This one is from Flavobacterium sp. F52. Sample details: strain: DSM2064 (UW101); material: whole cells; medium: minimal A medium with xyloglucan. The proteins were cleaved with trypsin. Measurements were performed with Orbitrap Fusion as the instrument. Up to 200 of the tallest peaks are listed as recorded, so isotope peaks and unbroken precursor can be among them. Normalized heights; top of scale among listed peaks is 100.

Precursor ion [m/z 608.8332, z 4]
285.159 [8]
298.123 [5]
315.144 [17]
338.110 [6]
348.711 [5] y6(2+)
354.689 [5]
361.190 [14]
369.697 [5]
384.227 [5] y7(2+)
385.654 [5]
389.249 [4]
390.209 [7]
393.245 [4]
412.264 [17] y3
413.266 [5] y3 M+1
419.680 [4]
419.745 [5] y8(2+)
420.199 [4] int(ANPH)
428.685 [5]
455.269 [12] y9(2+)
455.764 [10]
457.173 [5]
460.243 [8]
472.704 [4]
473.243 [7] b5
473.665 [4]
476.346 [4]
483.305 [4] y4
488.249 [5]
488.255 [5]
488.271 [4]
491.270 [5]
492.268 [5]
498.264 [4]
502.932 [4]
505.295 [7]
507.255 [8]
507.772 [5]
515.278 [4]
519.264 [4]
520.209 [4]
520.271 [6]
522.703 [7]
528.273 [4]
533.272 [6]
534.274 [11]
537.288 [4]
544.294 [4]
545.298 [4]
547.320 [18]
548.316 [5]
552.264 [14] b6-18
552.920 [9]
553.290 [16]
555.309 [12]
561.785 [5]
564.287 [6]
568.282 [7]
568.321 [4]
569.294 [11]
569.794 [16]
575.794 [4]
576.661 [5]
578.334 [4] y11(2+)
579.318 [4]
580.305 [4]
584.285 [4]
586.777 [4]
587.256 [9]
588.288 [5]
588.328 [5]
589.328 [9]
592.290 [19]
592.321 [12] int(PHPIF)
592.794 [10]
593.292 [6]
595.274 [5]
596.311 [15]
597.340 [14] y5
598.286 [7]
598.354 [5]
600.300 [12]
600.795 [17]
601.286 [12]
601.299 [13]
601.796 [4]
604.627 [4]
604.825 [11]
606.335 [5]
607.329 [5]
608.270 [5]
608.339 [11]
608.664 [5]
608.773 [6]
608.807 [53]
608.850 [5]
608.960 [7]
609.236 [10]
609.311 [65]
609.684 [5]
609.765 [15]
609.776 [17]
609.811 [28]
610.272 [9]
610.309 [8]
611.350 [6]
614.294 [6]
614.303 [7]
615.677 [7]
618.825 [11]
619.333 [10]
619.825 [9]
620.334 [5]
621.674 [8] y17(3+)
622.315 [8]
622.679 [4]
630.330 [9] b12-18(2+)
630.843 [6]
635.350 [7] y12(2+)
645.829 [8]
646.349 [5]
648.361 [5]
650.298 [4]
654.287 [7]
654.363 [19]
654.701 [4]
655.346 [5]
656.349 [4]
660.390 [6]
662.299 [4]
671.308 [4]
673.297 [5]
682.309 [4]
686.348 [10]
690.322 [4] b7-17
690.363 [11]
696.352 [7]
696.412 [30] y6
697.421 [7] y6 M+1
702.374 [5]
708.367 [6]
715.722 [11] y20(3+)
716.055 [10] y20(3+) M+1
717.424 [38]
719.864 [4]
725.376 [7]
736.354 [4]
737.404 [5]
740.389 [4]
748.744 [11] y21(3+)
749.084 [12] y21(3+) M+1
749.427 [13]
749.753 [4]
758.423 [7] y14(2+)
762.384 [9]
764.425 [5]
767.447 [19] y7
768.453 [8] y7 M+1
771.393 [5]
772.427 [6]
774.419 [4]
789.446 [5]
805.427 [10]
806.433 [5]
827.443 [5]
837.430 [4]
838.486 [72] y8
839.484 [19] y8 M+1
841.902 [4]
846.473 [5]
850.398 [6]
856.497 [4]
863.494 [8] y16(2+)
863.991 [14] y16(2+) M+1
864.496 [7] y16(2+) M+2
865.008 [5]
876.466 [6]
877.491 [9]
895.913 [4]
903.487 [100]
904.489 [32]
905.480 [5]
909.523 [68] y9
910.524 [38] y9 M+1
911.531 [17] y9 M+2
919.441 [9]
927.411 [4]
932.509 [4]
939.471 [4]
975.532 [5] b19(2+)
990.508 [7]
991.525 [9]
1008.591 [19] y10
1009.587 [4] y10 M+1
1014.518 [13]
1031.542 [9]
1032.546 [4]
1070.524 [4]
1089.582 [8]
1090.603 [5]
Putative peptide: STVANPHPIFVNFVAAAVNAHKK, 99%
Modifications: none
Precursor error: -3.6 ppm
Cleavages seen: 16 of 22